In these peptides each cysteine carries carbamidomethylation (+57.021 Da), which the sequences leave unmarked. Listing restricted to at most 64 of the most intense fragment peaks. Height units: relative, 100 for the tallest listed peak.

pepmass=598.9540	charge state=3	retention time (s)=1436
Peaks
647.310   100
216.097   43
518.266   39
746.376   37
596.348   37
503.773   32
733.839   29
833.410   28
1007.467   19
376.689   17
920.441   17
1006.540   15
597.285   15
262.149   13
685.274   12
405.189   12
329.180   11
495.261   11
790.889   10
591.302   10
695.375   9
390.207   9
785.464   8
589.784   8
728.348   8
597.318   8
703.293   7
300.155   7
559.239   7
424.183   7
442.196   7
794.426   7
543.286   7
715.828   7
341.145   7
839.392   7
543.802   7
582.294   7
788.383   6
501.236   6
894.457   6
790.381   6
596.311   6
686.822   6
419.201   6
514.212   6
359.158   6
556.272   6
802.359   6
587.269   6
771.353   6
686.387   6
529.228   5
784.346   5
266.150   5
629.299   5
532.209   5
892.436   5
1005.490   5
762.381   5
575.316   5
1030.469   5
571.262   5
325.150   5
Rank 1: SQLPSSSTSSSVEQQSR - firm
Modifications: none
Monoisotopic mass: 1793.8391 Da
Precursor error: +0.6 ppm
Order not shown by the fragments: S1-Q2, P4-T8, S16-R17
Assigned peaks:
* 262.149 = y2
* 390.207 = y3
* 518.266 = y4
* 647.310 = y5
* 746.376 = y6
* 833.410 = y7
* 920.441 = y8
* 1007.467 = y9
* 733.839 = y14++
* 790.381 = y15++
* 216.097 = b2
* 329.180 = b3
* 788.383 = b8
* 501.236 = y4-NH3
* 629.299 = y5-H2O
* 495.261 = b5-H2O
* 582.294 = b6-H2O
* 771.353 = b8-NH3
* 359.158 = internal PSSS
* 790.889 = y15++ M+1

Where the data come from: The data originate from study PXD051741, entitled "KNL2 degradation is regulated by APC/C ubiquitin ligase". This one is from Arabidopsis thaliana. Sample conditions: extract: IgG bead affinity purification, in-gel tryptic digest. Proteins were proteolysed with trypsin. Analysis was carried out on maXis.